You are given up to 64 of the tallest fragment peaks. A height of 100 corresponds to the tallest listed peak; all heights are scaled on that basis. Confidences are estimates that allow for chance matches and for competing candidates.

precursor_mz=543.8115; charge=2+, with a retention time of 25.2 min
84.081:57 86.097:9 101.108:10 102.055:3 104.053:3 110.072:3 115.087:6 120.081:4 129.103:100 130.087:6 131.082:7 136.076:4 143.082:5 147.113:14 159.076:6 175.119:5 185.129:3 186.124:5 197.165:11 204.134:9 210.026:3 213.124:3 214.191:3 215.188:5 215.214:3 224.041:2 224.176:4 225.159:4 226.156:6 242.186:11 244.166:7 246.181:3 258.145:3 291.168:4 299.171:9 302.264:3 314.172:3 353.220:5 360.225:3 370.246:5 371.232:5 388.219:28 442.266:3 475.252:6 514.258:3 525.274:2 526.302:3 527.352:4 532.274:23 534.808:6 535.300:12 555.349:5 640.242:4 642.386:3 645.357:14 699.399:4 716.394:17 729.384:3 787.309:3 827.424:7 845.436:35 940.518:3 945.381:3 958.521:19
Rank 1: KLEALGSPSGK - 0.99
Modifications: none | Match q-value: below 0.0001 | Protein match: Peptidyl-prolyl cis-trans isomerase (Esi_0107_0076, D7FHE4) | Protein positions: 157-167 | Species: Ectocarpus siliculosus | Order taken from the database: none
Peak annotations: {"84.081": "Imm-K-17", "86.097": "Imm-L/I", "101.108": "a1", "102.055": "Imm-E", "129.103": "y1-18", "130.087": "y1-17", "147.113": "y1", "185.129": "internal AL", "186.124": "y2-18", "204.134": "y2", "214.191": "a2", "224.176": "b2-18", "225.159": "b2-17", "242.186": "b2", "258.145": "internal LGS", "291.168": "y3", "314.172": "internal LEA", "353.220": "b3-18", "371.232": "b3", "388.219": "y4", "442.266": "b4", "475.252": "y5", "514.258": "y6-18", "527.352": "a5", "532.274": "y6", "534.808": "p-18(2+)", "535.300": "p-17(2+)", "555.349": "b5", "645.357": "y7", "699.399": "b7", "716.394": "y8", "827.424": "y9-18", "845.436": "y9", "940.518": "b10", "958.521": "y10"}

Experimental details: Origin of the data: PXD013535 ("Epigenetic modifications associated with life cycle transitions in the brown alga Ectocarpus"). Sample species: Ectocarpus siliculosus. Sample details: strain: Ec32; material: histones from isolated nuclei; extract: acid-extracted histones, SDS-PAGE gel band, protease digest. Enzyme: trypsin. Precursors were fragmented using HCD; instrument: Q Exactive HF-X.